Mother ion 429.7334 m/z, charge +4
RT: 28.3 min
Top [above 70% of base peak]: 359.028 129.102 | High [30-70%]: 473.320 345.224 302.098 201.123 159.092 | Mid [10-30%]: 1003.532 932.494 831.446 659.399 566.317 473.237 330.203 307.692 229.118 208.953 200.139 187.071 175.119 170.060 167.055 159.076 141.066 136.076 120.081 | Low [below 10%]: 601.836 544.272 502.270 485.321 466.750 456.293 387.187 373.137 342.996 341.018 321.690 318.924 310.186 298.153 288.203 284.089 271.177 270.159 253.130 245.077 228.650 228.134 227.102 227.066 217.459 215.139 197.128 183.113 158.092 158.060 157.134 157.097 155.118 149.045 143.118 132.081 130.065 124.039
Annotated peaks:
129.102: a2
141.066: internal-TG-H2O
157.097: b2
158.092: y1-NH3
159.076: internal-TG
159.092: W immonium
175.119: y1
187.071: internal-GE
200.139: internal-AK
201.123: internal-DI-CO
227.066: internal-ED-H2O
228.650: y4-NH3 2+
229.118: internal-DI
245.077: internal-ED
271.177: y2-NH3
284.089: internal-GED-H2O
288.203: y2
302.098: internal-GED
321.690: y5-NH3 2+
330.203: y5 2+
345.224: y3
456.293: y4-NH3
466.750: y8 2+
473.320: y4
502.270: y9 2+
566.317: y10 2+
601.836: y11 2+
659.399: y5
831.446: y7
932.494: y8
1003.532: y9
Ranked matches:
  VGEDIAKATGDWKGLR - 99%
Elemental formula: C75H122N22O24
Mass error: +2.5 ppm
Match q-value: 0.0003
Measured neutral mass: 1714.904 Da
Order not shown by the fragments: V1-G2, E3-I5, G10-D11

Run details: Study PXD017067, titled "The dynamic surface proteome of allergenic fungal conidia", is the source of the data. Sample details: organism: Alternaria alternata; material: resting conidia. Proteolysis: trypsin. Tandem mass spectra were obtained on Q Exactive.